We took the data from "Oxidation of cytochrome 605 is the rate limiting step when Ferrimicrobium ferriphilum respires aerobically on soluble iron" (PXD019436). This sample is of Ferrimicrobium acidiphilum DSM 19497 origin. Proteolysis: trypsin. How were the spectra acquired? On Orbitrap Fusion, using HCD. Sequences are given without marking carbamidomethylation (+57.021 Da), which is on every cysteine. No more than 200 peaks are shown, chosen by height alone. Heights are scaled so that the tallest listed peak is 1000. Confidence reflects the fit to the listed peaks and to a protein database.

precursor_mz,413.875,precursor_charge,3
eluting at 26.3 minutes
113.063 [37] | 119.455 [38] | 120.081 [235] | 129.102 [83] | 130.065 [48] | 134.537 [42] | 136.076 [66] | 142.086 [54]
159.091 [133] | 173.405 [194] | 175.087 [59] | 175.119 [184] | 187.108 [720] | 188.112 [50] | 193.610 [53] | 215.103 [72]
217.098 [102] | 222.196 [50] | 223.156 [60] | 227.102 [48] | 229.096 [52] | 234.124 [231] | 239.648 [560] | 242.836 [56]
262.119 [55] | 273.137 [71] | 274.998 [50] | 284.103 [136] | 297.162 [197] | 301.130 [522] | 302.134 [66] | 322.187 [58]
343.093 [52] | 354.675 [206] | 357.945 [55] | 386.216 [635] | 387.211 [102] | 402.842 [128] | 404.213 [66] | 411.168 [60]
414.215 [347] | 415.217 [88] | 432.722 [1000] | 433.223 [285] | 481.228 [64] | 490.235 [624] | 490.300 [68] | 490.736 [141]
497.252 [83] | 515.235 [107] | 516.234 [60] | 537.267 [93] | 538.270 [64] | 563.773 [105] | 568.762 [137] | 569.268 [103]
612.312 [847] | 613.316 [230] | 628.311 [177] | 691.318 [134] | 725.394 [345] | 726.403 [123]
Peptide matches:
1. DVYHLPEPNR - 0.99
Mods: none; Calculated monoisotopic mass: 1238.6044 Da; Share of listed intensity explained: 37%; Backbone bonds with an ion: 5 of 9; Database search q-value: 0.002
Peak annotations:
imm(Y) 136.08
y1 175.12
a2 187.11
a2 isotope 188.11
y3++ 193.61
b2 215.10
y3 386.22
YHL internal 414.22
YHL internal isotope 415.22
y4-H2O 497.25
y5 612.31
y5 isotope 613.32
b5 628.31
y6 725.39
y6 isotope 726.40